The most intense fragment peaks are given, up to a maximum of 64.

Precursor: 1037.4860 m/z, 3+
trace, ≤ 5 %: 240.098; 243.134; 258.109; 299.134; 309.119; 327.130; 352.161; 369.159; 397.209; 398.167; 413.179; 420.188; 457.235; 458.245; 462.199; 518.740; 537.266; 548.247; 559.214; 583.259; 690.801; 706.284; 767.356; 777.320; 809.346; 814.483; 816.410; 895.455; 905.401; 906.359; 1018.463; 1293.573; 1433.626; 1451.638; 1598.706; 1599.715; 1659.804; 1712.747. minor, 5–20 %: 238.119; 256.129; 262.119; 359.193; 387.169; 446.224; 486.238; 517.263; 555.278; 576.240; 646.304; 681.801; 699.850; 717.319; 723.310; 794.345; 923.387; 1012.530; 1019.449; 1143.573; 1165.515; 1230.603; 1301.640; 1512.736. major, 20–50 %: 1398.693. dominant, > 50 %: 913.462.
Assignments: {"y3+": 359.193, "y4+": 446.224, "y5+": 517.263, "y6+": 646.304, "y8+": 816.410, "y9+": 913.462, "y9++": 457.235, "y10+": 1012.530, "y11+": 1143.573, "y12+": 1230.603, "y13+": 1301.640, "y14+": 1398.693, "y14++": 699.850, "y15+": 1512.736, "y16+": 1659.804, "b3+": 299.134, "b4+": 413.179, "b5+": 576.240, "b6+": 723.310, "b7+": 794.345, "b8+": 923.387, "b10+": 1165.515, "b11+": 1293.573, "b13+": 1451.638, "b14+": 1598.706, "b15+": 1712.747, "y9-H2O+": 895.455, "b5-NH3+": 559.214, "b6-NH3+": 706.284, "b7-NH3+": 777.320, "b8-NH3+": 906.359, "b9-H2O+": 1018.463, "b9-NH3+": 1019.449, "b13-H2O+": 1433.626, "a5+": 548.247, "internal PAS-H2O": 238.119, "internal EQ-H2O": 240.098, "internal EI": 243.134, "internal PAS": 256.129, "internal EQ": 258.109, "internal FN": 262.119, "internal PASM": 387.169, "internal PGIE": 397.209, "internal SAFN": 420.188, "internal PSNY": 462.199, "internal PASMV": 486.238, "internal PGIEAS": 555.278, "b14+ 13C": 1599.715}
Assignment: NPSNYFAEIEQSAFNPASMVPGIEASPDK (very high, 99%)
Modifications: none | Elemental formula: C137H204N34O47S | Monoisotopic mass: 3109.4339 Da | Error: +0.7 ppm | Matched intensity: 86% | Bond coverage: 21 of 28 | Source protein: Catalase (PLOB_00046201, A0ABN8PNA4) | Position in protein: 318-346 | Protein's organism: Porites lobata | Residues the ladder does not order: N1-S3, I9-E10, S12-A13, G22-I23, P27-K29

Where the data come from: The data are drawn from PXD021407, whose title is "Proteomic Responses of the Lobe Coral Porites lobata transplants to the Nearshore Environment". The sample under study is from Porites lobata. Sample details: material: coral fragment; extract: host S9 post-mitochondrial protein fraction, tryptic digest. The digest was prepared with trypsin. Recorded with HCD fragmentation (instrument: Q Exactive).